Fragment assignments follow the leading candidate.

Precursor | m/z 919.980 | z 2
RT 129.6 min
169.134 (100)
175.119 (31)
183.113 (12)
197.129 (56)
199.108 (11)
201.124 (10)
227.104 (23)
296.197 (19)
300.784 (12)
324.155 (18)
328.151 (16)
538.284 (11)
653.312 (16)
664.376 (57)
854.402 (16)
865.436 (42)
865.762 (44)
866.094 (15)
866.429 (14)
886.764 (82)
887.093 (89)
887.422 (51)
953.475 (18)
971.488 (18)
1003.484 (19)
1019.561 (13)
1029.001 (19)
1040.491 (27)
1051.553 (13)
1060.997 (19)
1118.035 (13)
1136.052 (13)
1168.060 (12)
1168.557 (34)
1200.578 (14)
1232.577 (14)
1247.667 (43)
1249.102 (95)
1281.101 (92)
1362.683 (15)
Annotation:
ion	m/z
y(10)+	1019.561
y(12)+	1247.667
y(13)+	1362.683
b(2)+	201.124
b(2)-H2O+	183.113
b(3)-H2O+	296.197
Potential peptides: {"VTLYDPMSGVLTSVQTK": "fairly high, 90%"}
Calculated mass: 1837.9496 Da; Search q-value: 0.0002; Precursor neutral mass: 1837.945 Da; Stretches of unproven order: V1-T2, L3-Y4, P6-M7, S8-K17

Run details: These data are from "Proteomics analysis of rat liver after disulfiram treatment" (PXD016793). The sample was sourced from Rattus norvegicus. The sample: strain: Sprague-Dawley; material: liver; treatment: none (standard diet alone); dose: 0 mg/kg body weight; medium: standard diet; time: 12 weeks. Peptides were generated by digestion with trypsin. MS/MS on Q Exactive, fragmentation by HCD.